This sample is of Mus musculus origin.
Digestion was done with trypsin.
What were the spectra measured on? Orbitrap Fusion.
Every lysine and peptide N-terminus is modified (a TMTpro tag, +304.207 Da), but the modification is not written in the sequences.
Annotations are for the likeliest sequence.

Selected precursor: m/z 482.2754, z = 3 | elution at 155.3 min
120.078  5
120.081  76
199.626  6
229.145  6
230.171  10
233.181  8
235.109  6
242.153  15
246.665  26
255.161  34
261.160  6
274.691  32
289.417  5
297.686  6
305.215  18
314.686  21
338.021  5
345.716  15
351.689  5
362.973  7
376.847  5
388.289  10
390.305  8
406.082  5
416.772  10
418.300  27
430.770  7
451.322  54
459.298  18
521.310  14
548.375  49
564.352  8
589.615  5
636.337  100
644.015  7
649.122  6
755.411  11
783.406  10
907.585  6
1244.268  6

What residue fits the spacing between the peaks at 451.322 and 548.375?
Gap 97.053: proline (P), residue mass 97.053.

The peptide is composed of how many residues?
Number of residues: 7.

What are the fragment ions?
mz,ion
120.081,Imm-F
274.691,y2(2+)
305.215,whole tag
390.305,a1
418.300,b1
451.322,y1
521.310,b2
548.375,y2
636.337,b3
755.411,a4
783.406,b4

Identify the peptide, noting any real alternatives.
- LCDFNPK (99%)

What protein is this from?
Clathrin light chain A (Clta, O08585), residues 204 to 210 (shared; other genes: 1).